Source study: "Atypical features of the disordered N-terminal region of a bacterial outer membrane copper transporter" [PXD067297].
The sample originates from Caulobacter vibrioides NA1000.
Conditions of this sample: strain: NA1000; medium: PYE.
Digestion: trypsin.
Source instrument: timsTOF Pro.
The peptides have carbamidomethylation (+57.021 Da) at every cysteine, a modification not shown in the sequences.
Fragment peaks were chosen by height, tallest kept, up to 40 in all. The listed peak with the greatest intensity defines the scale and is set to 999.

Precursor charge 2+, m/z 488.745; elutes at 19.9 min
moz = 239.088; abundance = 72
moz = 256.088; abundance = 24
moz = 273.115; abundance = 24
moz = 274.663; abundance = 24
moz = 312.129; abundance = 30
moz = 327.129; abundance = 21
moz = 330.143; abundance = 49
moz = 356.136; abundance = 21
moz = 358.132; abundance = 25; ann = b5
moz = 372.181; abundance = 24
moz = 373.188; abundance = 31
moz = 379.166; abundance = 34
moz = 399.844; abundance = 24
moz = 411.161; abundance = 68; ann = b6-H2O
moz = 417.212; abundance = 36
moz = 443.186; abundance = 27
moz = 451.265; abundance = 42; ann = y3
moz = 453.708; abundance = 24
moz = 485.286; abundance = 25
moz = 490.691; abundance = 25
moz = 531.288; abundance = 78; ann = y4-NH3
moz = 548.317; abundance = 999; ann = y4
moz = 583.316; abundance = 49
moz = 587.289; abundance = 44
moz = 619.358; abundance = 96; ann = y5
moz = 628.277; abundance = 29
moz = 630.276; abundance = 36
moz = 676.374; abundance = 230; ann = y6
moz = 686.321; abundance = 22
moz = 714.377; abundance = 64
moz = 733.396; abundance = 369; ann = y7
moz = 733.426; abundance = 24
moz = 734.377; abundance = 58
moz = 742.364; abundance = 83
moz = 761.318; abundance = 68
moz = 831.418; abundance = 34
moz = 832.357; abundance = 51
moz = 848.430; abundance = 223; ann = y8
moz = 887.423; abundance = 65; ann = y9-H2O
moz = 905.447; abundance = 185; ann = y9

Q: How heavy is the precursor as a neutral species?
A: 975.475 Da, which is the difference m/z − 1.00728 multiplied by 2.

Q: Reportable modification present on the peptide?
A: No modifications to list.

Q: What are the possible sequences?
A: AGDGGAPLYR
Estimated probability: 99%